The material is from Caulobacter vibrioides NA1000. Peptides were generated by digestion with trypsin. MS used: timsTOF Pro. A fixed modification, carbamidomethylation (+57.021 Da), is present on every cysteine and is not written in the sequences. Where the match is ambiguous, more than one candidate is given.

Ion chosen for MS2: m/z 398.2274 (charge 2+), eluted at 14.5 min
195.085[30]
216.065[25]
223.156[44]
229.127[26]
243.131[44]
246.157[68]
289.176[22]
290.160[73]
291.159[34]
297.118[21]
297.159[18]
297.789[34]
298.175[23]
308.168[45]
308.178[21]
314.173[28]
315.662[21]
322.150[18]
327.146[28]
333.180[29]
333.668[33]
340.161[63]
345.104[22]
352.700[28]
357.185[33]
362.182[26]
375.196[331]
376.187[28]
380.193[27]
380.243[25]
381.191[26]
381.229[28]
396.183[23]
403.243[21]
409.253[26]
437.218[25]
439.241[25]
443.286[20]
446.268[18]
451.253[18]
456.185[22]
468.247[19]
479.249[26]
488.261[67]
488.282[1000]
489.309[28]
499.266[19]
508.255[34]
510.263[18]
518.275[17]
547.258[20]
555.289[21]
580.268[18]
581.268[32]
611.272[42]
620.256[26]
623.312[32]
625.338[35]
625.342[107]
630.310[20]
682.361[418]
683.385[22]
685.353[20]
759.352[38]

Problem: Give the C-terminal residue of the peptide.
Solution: R (arginine).

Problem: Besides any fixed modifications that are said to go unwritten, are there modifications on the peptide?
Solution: No modification to report.

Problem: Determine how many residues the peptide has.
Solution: Length: 7 residues.

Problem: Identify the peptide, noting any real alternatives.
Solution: LGHLEAR, probability 98%

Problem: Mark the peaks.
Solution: 488.282 = y4 | 682.361 = y6 | 375.196 = y3 | 625.342 = y5 | 290.160 = b3-H2O | 246.157 = y2 | 308.168 = b3 | 243.131 = int LE | 357.185 = y3-H2O | 195.085 = int GH | 314.173 = int LEA | 380.193 = int HLE | 229.127 = y2-NH3 | 362.182 = int HLE-H2O | 403.243 = b4-H2O